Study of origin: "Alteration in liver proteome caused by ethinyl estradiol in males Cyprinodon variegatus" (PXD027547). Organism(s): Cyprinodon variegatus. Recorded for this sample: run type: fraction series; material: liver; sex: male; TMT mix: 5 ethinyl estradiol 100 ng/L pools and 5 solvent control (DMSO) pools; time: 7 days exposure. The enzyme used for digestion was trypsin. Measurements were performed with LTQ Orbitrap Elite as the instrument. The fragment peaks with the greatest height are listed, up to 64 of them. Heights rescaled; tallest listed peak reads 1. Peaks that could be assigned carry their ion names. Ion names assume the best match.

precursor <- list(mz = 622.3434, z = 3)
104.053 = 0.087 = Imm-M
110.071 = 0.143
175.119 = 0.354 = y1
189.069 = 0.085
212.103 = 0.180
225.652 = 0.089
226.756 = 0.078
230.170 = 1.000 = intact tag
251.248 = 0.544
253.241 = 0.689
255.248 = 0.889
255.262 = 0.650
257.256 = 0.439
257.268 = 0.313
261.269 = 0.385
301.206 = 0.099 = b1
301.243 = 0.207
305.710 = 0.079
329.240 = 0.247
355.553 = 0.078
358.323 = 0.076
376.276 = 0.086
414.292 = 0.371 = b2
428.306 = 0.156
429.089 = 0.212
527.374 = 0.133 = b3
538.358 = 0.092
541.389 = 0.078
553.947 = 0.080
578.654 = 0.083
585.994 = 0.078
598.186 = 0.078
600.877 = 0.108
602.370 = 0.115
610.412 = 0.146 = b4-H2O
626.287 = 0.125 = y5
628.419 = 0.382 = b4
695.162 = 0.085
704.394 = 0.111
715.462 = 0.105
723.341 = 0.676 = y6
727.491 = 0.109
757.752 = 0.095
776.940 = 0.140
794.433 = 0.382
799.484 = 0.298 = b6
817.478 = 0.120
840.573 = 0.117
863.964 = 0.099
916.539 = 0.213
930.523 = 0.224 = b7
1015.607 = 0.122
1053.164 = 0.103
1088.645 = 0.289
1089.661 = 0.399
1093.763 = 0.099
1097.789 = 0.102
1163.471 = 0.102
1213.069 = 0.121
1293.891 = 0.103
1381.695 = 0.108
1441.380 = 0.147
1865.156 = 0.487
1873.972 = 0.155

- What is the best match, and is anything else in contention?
  * (+229.16)-AIITNGMVIPNYSSR 0.99